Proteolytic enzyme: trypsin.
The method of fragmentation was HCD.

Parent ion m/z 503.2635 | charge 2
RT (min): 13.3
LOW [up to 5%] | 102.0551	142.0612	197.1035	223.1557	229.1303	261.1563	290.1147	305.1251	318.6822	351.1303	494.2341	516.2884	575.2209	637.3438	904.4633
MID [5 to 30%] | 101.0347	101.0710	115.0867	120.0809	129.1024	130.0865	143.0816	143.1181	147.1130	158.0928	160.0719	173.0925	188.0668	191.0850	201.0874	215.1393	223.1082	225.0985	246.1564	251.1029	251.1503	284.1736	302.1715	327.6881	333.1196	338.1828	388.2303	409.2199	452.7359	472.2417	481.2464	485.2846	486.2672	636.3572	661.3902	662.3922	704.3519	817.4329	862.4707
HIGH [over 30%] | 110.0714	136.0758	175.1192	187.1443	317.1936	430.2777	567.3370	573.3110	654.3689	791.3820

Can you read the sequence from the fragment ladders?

For precursor m/z 503.2635 and charge 2+: neutral mass 1004.512 Da.

The y series is read from the C-terminus and starts from water plus a proton (19.018):
y1 175.1192: +156.1014 = R
y2 246.1564: +71.0372 = A
y3 317.1936: +71.0372 = A
y4 388.2303: +71.0367 = A
y5 516.2884: +128.0581 = Q
y6 573.3110: +57.0226 = G
y7 704.3519: +131.0409 = M
y8 791.3820: +87.0301 = S
y9 904.4633: +113.0813 = L/I
Final y -> MH+: 101.06 = T

b-ion series, N-terminus onward, starting at 1.007 (a proton):
b2 215.1393: +214.1320 = a gap (could be L/I + T, in either order)
b3 302.1715: +87.0322 = S

With a calculated mass of 1004.507 Da, TLSMGQAAAR is the matched peptide. The steps do not tell L from I, so the letters chosen there are not shown by the ladders.

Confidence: 99%
Assignments: 101.0710 -> imm. Q | 158.0928 -> y1-NH3 | 175.1192 -> y1 | 187.1443 -> a2 | 215.1393 -> b2 | 229.1303 -> y2-NH3 | 246.1564 -> y2 | 302.1715 -> b3 | 317.1936 -> y3 | 388.2303 -> y4 | 452.7359 -> y9²⁺ | 516.2884 -> y5 | 573.3110 -> y6 | 704.3519 -> y7 | 791.3820 -> y8 | 904.4633 -> y9